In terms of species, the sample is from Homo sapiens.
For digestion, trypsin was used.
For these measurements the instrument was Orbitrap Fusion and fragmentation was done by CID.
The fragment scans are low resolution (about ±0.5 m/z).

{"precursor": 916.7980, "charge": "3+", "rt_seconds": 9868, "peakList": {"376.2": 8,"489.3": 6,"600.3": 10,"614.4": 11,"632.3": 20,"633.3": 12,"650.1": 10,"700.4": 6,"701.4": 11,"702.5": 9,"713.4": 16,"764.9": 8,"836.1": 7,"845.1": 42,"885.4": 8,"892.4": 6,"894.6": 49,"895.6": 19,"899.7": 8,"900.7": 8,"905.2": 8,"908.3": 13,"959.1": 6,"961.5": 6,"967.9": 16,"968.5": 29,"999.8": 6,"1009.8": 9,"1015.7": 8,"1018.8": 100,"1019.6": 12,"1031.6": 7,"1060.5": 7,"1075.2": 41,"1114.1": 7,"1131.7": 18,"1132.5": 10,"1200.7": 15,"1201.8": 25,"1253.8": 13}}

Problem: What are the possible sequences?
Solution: IEDELITFVC[Carbamidomethyl]ETASATC[Carbamidomethyl]PVVHK[TMT6plex] [high, 99%]

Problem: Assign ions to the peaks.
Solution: y(1) (376.2) | y(6) (968.5) | y(9)++ (614.4) | y(10)++ (650.1) | y(11)++ (700.4) | y(12)++ (764.9) | y(13)++ (845.1) | y(14)++ (894.6) | y(15)++ (967.9) | y(16)++ (1018.8) | y(17)++ (1075.2) | y(18)++ (1131.7) | y(20)++ (1253.8) | b(5) (600.3) | b(6) (713.4) | b(8) (961.5) | b(9) (1060.5) | y(14)-H2O++ (885.4) | y(15)-H2O++ (959.1)

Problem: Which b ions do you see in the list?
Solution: b5, b6, b8 and b9.

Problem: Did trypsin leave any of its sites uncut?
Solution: None.

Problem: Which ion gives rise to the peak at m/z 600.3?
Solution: The identity of the m/z 600.3 peak is b(5): the first 5 residues (IEDEL), charge 1+.